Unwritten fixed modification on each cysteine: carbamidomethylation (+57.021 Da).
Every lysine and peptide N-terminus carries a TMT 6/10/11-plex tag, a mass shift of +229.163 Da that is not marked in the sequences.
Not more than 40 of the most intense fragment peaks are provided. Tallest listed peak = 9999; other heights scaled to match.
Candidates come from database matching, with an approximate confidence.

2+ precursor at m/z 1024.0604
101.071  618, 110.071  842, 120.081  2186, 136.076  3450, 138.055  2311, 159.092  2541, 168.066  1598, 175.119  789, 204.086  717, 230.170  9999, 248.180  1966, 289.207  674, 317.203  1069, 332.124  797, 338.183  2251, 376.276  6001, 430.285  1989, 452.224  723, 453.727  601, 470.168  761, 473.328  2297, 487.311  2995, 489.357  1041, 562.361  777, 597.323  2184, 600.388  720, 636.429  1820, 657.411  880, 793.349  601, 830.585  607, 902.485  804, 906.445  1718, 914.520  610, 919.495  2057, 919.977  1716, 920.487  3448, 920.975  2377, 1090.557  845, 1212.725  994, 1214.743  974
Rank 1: SLGIGFDVDYDFLK - 99%
PTMs: only the fixed ones
Error: -0.8 ppm
Intensity explained: 50%
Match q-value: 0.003
Peptide ends: one end was not made by the enzyme
Annotated peaks: whole tag (230.17), y1+ (376.28), imm(Y) (136.08), b3+ (487.31), imm(F) (120.08), b7+ (919.50), b2+ (430.29), y3+ (636.43), b1+ (317.20), y2+ (489.36), b5+ (657.41), b4+ (600.39), a1+ (289.21), y5+ (914.52)

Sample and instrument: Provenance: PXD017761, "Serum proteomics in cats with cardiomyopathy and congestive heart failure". The specimen is from Felis catus. The sample: material: serum. Protein cleavage by trypsin. Note that the instrument was Q Exactive.